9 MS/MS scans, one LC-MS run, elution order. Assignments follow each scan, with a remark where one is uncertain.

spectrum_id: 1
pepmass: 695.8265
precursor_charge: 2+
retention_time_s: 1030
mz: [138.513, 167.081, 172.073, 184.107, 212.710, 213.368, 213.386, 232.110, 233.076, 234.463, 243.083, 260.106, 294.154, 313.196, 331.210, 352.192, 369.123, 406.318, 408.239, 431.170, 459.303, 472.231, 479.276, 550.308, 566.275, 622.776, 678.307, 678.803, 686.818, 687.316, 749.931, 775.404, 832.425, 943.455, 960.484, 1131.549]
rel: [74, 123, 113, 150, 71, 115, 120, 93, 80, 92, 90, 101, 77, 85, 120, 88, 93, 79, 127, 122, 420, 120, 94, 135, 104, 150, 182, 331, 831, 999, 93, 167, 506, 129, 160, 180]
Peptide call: QMGNQGGSGDGVRK (prob. 90%)
Formula: C53H91N21O21S
Matched intensity: 65%
Bonds covered: 6 of 13
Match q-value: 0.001
Termini: one end was not made by the enzyme
What each peak is: 687.32 = precursor-NH3(2+) | 686.82 = precursor-H2O(2+) | 832.43 = y9 | 459.30 = y4 | 1131.55 = y12 | 775.40 = y8 | 960.48 = y10 | 622.78 = b13(2+) | 943.46 = y10-NH3 | 431.17 = b4 | 472.23 = y10-NH3(2+) | 172.07 = internal-GN | 566.28 = y12(2+) | 260.11 = b2 | 232.11 = a2 | 313.20 = internal-GVR

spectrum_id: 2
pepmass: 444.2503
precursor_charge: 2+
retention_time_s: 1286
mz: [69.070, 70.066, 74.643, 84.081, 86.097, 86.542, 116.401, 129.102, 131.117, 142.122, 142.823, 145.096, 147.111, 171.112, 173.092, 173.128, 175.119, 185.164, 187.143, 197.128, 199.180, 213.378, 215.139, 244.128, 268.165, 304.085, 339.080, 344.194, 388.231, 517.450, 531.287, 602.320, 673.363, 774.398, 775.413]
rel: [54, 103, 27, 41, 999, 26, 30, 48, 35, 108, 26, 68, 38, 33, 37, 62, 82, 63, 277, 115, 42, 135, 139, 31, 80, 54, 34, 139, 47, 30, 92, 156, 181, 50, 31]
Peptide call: ITAAE(+14.02)VNR (prob. 90%)
Formula: C37H66N12O13
Matched intensity: 67%
Bonds covered: 6 of 7
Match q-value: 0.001
What each peak is: 86.10 = Imm-L/I | 187.14 = a2 | 673.36 = y6 | 602.32 = y5 | 215.14 = b2 | 197.13 = b2-H2O | 531.29 = y4 | 175.12 = y1 | 268.17 = b3-H2O | 145.10 = internal-TA-CO | 774.40 = y7 | 388.23 = y3 | 173.09 = internal-TA | 244.13 = internal-TAA

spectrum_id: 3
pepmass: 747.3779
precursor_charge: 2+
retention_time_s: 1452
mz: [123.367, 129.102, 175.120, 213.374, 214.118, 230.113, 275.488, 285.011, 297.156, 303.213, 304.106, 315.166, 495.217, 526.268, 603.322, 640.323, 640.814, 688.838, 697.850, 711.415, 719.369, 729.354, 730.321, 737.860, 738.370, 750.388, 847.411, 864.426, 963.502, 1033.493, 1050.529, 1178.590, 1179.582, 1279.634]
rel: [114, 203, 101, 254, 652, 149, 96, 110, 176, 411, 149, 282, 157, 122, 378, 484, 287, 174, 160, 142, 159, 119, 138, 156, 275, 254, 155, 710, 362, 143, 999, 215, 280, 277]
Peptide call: VNTQSVNFNADRK selected as M+1 (prob. 99%)
Formula: C62H101N21O22
Matched intensity: 68%
Bonds covered: 8 of 12
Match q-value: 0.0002
What each peak is: 1050.53 = y9 | 864.43 = y7 | 214.12 = b2 | 640.32 = y11(2+) | 303.21 = y2 | 603.32 = y5 | 963.50 = y8 | 315.17 = b3 | 1279.63 = y11 | 738.37 = precursor-NH3(2+) | 750.39 = y6 | 1178.59 = y10 | 129.10 = y1-H2O | 297.16 = b3-H2O | 847.41 = y7-NH3 | 230.11 = internal-TQ

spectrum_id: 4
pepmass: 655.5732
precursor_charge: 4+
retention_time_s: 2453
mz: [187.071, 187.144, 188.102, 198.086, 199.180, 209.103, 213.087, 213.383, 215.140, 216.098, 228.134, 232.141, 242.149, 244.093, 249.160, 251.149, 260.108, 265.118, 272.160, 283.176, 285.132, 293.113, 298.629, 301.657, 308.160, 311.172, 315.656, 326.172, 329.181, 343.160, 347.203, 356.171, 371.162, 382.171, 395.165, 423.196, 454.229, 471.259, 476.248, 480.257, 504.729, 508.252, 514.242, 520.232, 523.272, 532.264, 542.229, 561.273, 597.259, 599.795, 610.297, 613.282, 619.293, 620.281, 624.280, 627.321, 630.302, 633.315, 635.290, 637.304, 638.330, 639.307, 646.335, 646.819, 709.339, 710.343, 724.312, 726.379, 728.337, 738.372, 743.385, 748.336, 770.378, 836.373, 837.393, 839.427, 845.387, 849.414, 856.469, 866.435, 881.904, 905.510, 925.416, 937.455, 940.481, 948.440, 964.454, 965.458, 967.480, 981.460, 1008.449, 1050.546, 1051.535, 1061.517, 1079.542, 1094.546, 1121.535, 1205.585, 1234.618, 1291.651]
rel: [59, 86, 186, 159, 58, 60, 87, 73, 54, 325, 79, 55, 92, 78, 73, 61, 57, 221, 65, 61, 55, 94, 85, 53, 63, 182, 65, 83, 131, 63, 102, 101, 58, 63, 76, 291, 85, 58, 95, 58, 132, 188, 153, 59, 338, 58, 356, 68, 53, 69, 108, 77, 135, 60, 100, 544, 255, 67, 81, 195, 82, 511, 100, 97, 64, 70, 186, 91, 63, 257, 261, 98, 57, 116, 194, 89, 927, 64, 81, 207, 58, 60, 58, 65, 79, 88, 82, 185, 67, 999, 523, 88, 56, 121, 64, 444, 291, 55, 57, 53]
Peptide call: MKANNAIIGGEGNGGIIYPESHYGR selected as M+1 (prob. 70%); else MKANNAIIGGEGN(+0.98)GGIIYPESHYGR (prob. 30%)
What each peak is for the leading candidate: 845.39 = y7 | 1008.45 = y8 | 423.20 = y7(2+) | 1121.54 = y9 | 743.39 = b7 | 630.30 = b6 | 619.29 = y5 | 504.73 = y8(2+) | 748.34 = y6 | 856.47 = b8 | 228.13 = internal-IGG | 244.09 = internal-GGE | 613.28 = b6-NH3 | 561.27 = y9(2+) | 315.66 = b6(2+) | 532.26 = y4 | 881.90 = y17(2+) | 1234.62 = y10 | 232.14 = y2 | 1291.65 = y11

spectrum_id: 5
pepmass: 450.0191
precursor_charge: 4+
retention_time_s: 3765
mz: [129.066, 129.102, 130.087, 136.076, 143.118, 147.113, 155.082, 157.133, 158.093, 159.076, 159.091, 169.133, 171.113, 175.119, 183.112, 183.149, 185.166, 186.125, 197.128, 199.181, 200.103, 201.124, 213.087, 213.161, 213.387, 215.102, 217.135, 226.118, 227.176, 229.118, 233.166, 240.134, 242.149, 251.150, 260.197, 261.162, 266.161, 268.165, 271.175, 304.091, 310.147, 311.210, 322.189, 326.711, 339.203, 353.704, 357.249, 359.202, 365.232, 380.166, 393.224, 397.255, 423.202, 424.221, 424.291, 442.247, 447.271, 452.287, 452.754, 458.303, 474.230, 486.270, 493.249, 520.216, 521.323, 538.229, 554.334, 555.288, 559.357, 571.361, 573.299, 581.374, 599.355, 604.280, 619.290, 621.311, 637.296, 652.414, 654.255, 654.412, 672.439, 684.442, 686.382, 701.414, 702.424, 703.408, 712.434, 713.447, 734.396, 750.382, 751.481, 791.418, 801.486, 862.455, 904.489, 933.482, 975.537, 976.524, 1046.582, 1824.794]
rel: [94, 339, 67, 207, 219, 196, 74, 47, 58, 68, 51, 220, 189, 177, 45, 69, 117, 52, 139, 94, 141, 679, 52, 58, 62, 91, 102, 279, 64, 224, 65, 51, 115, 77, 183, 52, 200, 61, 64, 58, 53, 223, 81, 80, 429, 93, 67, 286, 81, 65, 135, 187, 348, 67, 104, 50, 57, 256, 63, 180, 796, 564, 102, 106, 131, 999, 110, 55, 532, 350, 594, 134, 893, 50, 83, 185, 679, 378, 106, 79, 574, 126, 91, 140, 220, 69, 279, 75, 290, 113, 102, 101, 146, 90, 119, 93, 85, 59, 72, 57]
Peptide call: LQNHAGIIGAAVAALHK(+14.02)V (prob. 40%)
What each peak is: 652.41 = y6 | 734.40 = b7 | 397.26 = y3 | 621.31 = b6 | 260.20 = y2 | 581.37 = y5 | 242.15 = b2 | 493.25 = b4 | 751.48 = y7 | 975.54 = b10 | 326.71 = y6(2+) | 1046.58 = b11 | 452.75 = b9(2+) | 604.28 = b6-NH3

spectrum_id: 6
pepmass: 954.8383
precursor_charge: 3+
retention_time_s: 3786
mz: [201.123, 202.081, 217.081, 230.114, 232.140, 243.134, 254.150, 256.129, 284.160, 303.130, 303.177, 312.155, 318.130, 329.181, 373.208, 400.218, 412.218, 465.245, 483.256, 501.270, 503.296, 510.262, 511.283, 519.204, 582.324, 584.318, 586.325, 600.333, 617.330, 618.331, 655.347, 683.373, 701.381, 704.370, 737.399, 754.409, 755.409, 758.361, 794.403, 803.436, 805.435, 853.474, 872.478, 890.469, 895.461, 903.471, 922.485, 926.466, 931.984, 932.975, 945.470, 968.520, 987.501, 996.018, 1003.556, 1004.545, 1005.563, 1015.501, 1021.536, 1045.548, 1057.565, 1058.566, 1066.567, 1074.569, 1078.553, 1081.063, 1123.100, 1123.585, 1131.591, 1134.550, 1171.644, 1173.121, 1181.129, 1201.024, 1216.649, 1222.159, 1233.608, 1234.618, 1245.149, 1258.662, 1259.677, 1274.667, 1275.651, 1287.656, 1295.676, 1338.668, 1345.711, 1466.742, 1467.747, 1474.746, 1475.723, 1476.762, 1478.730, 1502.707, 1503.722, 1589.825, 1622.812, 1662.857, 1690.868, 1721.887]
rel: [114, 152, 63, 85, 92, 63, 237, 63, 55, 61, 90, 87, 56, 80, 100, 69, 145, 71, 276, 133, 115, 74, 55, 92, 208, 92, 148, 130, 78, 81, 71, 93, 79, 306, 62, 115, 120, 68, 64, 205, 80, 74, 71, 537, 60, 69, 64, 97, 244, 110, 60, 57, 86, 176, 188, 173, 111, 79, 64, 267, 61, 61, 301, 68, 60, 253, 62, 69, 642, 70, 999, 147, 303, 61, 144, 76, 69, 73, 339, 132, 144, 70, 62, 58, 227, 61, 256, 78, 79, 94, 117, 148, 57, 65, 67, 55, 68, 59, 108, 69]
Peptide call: SNTDTPLPVDVVGVKELNSTGQVTFDK selected as M+2 (prob. 90%)
Formula: C124H202N32O45
Matched intensity: 19%
Bonds covered: 14 of 26
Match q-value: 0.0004
What each peak is: 1171.64 = y22(2+) | 1066.57 = y20(2+) | 202.08 = b2 | 519.20 = b5 | 1467.75 = y13 13C | 1466.74 = y13 | 1222.16 = y23(2+) | 510.26 = y4 | 1721.89 = y16 | 1622.81 = y15 | 794.40 = y7 | 1123.10 = y21(2+) | 1338.67 = y12 | 303.13 = b3 | 1057.57 = y20-H2O(2+) | 895.46 = y8 | 968.52 = y18(2+)

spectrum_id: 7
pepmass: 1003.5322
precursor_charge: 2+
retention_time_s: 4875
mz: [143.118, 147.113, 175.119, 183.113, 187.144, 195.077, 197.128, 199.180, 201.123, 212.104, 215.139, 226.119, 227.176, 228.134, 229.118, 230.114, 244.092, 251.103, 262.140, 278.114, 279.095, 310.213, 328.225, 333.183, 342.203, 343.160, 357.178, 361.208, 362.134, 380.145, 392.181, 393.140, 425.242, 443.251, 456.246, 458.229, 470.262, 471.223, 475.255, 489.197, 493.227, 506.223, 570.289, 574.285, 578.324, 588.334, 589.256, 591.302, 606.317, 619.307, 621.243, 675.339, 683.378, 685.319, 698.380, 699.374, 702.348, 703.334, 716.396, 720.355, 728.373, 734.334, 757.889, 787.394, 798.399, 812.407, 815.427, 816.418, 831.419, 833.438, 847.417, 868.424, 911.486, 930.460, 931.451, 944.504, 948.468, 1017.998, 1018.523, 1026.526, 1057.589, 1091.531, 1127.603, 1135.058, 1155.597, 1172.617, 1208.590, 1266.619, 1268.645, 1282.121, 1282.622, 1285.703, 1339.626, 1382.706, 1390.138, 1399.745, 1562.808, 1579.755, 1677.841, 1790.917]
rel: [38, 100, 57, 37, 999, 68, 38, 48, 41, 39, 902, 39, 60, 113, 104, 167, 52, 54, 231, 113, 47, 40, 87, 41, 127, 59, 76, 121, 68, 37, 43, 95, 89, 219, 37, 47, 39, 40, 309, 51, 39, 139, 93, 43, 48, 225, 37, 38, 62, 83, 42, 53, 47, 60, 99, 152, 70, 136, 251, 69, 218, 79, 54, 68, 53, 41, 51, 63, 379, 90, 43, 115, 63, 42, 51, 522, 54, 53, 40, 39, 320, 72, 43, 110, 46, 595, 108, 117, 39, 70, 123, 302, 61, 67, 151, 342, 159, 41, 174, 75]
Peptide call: TLLDYNLDILDQLNVDK selected as M+1 (prob. 99%)
Formula: C89H145N21O31
Matched intensity: 73%
Bonds covered: 15 of 16
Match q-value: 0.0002
What each peak is: 187.14 = a2 | 215.14 = b2 | 1172.62 = y10 | 944.50 = y8 | 831.42 = y7 | 1399.75 = y12 | 1057.59 = y9 | 475.26 = y4 | 1285.70 = y11 | 716.40 = y6 | 262.14 = y2 | 588.33 = y5 | 443.25 = b4 | 1677.84 = y14 | 1562.81 = y13 | 699.37 = y6-NH3 | 506.22 = internal-LDYN | 703.33 = b6-NH3 | 342.20 = internal-LLD | 361.21 = y3 | 278.11 = internal-YN | 228.13 = internal-NL | 229.12 = internal-LD | 147.11 = y1 | 698.38 = y6-H2O | 393.14 = internal-DYN | 833.44 = b7 | 425.24 = b4-H2O | 328.23 = b3 | 357.18 = internal-LDQ | 1790.92 = y15 | 702.35 = b6-H2O | 720.36 = b6 | 1382.71 = y12-NH3 | 816.42 = b7-NH3 | 606.32 = b5 | 227.18 = internal-LL | 343.16 = internal-NLD | 948.47 = b8 | 244.09 = internal-DQ | 815.43 = b7-H2O | 199.18 = internal-LL-CO | 458.23 = y4-NH3 | 1155.60 = y10-NH3 | 392.18 = internal-LDY | 930.46 = b8-H2O | 201.12 = internal-LD-CO | 471.22 = internal-DQLN | 310.21 = b3-H2O | 470.26 = internal-ILDQ | 197.13 = b2-H2O | 456.25 = internal-NLDI

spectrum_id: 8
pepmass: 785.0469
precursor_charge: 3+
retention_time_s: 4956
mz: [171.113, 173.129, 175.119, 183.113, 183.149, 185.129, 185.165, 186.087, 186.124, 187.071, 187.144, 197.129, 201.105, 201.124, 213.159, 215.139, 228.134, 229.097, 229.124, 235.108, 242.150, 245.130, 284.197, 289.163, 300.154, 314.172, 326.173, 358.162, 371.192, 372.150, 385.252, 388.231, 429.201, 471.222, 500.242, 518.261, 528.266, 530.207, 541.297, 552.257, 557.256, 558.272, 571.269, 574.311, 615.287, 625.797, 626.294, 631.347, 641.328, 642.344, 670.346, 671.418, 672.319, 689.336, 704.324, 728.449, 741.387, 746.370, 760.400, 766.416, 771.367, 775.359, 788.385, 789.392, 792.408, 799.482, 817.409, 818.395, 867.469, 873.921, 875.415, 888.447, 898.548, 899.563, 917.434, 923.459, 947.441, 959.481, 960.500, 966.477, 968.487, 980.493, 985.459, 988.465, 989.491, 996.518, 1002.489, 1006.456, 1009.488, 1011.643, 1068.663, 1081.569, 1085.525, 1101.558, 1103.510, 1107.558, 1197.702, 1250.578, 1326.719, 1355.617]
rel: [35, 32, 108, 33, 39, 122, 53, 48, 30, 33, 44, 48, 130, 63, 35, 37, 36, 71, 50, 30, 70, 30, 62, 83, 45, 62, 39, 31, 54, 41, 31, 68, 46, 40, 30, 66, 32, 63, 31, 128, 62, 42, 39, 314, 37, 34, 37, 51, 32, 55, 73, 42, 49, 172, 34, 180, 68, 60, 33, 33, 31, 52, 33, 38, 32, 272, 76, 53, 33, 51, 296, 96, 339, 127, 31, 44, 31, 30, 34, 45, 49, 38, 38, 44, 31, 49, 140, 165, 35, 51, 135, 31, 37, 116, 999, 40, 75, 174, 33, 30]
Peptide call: IAEFGIDAANVFPMWDWVGGR selected as M+2 (prob. 98%)
Formula: C110H155N27O29S
Matched intensity: 50%
Bonds covered: 17 of 20
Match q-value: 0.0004
What each peak is: 1103.51 = y9 | 574.31 = y5 | 875.42 = y7 | 1250.58 = y10 | 689.34 = y6 | 1006.46 = y8 | 1002.49 = b10 | 552.26 = y9(2+) | 185.13 = b2 | 1101.56 = b11 | 175.12 = y1 | 888.45 = b9 | 289.16 = y3 | 817.41 = b8 | 388.23 = y4 | 518.26 = b5 | 530.21 = internal-PMWD | 314.17 = b3 | 746.37 = b7 | 371.19 = internal-IDAA | 631.35 = b6 | 186.09 = internal-AN | 300.15 = internal-IDA | 372.15 = internal-DAAN | 985.46 = b10-NH3 | 626.29 = y10(2+) 13C | 171.11 = internal-GI | 625.80 = y10(2+) | 187.07 = internal-DA | 917.43 = y16(2+) | 245.13 = internal-FP

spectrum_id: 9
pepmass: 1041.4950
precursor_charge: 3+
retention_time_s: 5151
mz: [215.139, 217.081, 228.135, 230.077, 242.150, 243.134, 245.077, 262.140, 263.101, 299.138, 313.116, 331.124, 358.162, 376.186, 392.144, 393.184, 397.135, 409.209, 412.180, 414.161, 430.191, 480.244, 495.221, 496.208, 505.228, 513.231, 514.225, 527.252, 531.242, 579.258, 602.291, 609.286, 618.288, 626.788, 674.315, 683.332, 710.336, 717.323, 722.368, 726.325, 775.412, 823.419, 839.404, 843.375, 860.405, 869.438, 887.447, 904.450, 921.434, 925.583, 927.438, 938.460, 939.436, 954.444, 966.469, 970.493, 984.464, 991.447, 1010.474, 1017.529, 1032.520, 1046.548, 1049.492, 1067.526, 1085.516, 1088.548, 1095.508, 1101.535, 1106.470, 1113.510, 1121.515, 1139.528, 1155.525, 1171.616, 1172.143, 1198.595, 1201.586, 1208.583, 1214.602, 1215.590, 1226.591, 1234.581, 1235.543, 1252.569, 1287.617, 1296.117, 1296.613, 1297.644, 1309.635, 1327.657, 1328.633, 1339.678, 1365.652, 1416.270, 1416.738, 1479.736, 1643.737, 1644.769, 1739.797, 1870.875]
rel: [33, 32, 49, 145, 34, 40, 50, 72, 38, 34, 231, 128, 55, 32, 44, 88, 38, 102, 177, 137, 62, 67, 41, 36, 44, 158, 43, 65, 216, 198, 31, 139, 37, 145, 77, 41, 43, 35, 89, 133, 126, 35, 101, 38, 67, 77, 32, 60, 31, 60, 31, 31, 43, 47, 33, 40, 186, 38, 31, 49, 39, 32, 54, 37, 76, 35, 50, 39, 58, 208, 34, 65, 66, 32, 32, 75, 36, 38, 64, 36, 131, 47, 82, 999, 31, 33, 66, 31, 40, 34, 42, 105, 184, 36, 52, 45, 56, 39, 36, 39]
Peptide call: NDTVTPPDVAELFDELLPNSDLFWMDK selected as M+1 (prob. 99%)
Formula: C141H209N31O47S
Matched intensity: 61%
Bonds covered: 17 of 26
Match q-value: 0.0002
What each peak is: 1252.57 = y10 | 313.12 = b3-H2O | 531.24 = b5 | 579.26 = y4 | 1365.65 = y11 | 412.18 = b4-H2O | 513.23 = b5-H2O | 230.08 = b2 | 626.79 = y10(2+) | 609.29 = internal-PPDVAE | 414.16 = internal-PNSD | 726.33 = y5 | 331.12 = b3 | 409.21 = internal-PPDV | 839.40 = y6 | 393.18 = y3 | 1235.54 = y10-NH3 | 674.32 = y11-H2O(2+) | 262.14 = y2 | 480.24 = internal-PPDVA | 1296.61 = y22(2+) 13C | 1155.53 = y9 | 1139.53 = b11 | 430.19 = b4 | 1643.74 = b15 | 358.16 = internal-DEL | 245.08 = internal-DE | 1234.58 = b12-H2O | 954.44 = y7 | 392.14 = internal-FDE | 505.23 = internal-ELFD | 939.44 = b9 | 683.33 = y11(2+) | 243.13 = internal-EL | 263.10 = internal-FD | 1739.80 = b16-NH3 | 299.14 = internal-PNS | 1121.52 = b11-H2O | 215.14 = internal-EL-CO | 1296.12 = y22(2+) | 217.08 = internal-DT | 376.19 = internal-LFD | 921.43 = b9-H2O | 1010.47 = b10 | 1287.62 = y22-NH3(2+)

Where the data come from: The sample originates from Maribacter sp. MAR_2009_72. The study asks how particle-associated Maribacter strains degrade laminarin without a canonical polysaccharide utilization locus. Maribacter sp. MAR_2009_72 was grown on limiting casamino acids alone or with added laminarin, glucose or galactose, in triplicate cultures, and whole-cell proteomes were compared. Sample details: strain: MAR_2009_72 (DSM 29384); material: cells; medium: HaHa_100V with 0.3 g/L casamino acids; treatment: galactose; dose: 2 g/L; time: harvest at OD600 0.25. Enzymatic digestion was performed using trypsin. MS instrument: Q Exactive HF | fragmentation: HCD.